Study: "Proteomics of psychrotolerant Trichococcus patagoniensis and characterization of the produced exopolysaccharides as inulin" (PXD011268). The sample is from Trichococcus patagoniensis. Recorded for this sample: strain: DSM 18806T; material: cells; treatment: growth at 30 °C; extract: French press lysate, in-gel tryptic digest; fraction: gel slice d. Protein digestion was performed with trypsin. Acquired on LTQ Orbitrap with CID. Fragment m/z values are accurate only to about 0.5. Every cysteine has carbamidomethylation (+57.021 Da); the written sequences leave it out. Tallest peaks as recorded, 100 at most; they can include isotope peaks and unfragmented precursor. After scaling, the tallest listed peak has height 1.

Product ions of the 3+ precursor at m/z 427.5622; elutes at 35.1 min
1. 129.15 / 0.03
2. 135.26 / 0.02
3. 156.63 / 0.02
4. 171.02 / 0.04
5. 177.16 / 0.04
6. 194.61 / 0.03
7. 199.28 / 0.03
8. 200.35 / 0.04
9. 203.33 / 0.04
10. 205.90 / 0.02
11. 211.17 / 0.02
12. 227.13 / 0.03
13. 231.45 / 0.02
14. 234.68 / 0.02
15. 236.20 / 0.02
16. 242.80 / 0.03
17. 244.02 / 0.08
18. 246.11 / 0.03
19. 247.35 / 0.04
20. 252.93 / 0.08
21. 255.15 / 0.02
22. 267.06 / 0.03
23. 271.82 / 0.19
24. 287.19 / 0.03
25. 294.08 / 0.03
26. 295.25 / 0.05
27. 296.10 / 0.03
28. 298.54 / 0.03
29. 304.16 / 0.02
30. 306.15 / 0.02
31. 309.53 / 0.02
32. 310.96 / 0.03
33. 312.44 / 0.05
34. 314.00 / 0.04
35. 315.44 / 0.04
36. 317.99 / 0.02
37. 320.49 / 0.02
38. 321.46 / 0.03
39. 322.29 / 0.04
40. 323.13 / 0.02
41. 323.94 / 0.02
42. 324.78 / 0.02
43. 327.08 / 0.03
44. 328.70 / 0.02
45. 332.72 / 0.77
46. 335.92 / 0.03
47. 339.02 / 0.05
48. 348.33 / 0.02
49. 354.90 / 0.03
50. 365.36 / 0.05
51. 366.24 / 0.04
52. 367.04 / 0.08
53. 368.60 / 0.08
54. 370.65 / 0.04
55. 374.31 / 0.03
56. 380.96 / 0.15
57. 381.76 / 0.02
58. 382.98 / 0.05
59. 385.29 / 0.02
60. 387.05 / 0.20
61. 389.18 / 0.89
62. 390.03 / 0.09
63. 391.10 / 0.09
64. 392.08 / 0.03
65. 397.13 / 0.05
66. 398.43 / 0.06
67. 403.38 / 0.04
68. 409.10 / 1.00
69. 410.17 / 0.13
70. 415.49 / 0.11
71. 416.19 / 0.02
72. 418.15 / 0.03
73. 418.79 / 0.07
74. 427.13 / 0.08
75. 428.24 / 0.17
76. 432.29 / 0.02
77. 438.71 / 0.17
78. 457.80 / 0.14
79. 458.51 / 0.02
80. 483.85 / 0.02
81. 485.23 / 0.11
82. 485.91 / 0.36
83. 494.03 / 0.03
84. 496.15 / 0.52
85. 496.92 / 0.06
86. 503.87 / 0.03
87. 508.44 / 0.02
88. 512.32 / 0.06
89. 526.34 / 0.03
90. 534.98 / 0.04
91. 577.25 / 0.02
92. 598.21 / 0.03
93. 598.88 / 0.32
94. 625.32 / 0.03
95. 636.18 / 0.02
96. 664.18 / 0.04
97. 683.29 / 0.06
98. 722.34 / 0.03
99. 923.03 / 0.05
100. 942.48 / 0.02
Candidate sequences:
  ECDVLGIHLPK | 0.99
Formula: C56H93N15O17S | Intensity explained: 34% | Cleavages seen: 5 of 10 | Measured neutral mass: 1279.665 Da | Order taken from the database: E1-C2, G6-L9, P10-K11
Matched peaks:
  244.02 y2
  332.72 y6++
  380.96 y7-NH3++
  387.05 b3-H2O
  389.18 y7++
  438.71 y8++
  496.15 y9++